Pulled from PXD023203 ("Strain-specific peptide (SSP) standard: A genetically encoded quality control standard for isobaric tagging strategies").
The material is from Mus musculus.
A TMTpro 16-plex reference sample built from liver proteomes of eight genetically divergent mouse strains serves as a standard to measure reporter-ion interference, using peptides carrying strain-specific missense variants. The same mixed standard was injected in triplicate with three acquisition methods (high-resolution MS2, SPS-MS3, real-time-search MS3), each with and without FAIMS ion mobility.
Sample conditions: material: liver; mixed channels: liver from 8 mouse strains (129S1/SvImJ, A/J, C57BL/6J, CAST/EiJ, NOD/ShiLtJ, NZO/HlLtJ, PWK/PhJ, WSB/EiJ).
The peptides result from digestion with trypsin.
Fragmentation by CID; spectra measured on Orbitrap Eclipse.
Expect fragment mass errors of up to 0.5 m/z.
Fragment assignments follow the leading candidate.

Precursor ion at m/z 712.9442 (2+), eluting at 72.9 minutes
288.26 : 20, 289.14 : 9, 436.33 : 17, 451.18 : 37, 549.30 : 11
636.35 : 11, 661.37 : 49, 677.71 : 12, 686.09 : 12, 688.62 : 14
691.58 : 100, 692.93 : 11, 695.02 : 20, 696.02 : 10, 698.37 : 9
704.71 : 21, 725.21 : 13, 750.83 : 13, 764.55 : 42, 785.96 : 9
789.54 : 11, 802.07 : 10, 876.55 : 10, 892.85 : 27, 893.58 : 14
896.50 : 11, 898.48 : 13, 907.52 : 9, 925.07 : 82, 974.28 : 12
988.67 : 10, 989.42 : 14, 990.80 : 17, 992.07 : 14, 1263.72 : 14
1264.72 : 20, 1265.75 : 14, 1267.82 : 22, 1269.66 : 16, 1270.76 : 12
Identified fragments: {"436.33": "b1", "451.18": "y1", "549.30": "b2", "636.35": "b3", "661.37": "y3", "764.55": "b4", "789.54": "y4", "876.55": "y5", "974.28": "b6", "989.42": "y6"}
Proposed peptides:
#1 (tmtpro)-MLSQPLK(tmtpro)	almost certain, 99%
Mass error: +1.4 ppm
Protein's organism: Mus musculus
Order taken from the database: P5-L6